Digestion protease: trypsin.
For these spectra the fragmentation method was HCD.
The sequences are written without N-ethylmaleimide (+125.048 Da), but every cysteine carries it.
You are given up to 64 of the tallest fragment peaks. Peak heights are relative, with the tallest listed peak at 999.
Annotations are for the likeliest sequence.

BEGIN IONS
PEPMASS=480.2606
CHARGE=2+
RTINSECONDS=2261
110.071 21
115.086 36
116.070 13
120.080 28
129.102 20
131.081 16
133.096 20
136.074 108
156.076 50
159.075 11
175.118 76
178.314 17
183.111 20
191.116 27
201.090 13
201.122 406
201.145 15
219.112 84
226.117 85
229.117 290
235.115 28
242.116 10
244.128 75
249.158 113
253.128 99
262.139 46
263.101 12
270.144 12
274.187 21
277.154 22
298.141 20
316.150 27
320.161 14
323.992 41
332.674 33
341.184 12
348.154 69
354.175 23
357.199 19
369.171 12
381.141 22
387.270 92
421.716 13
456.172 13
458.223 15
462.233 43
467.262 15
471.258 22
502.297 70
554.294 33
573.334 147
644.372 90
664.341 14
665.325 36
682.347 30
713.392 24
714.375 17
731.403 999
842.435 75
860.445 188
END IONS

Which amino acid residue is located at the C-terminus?
Residue: arginine (R).

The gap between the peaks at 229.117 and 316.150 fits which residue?
Subtraction gives 87.033, which matches the residue mass of serine (S) (87.032).

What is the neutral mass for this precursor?
958.507 Da, i.e. (m/z − 1.00728) × 2.

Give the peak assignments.
175.118 is y1 +R; 274.187 is y2 +V; 387.270 is y3 +L; 502.297 is y4 +D; 573.334 is y5 +A; 644.372 is y6 +A; 731.403 is y7 +S; 860.445 is y8 +E; 229.117 is b2 +VE; 316.150 is b3 +S; 458.223 is b5 +AA; 713.392 is y7-H2O; 714.375 is y7-NH3; 357.199 is y7-H2O^2; 842.435 is y8-H2O; 298.141 is b3-H2O; 201.122 is a2; 471.258 is precursor-H2O^2; 131.081 is internal SA-CO; 159.075 is internal SA

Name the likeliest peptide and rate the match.
VESAADLVR [high]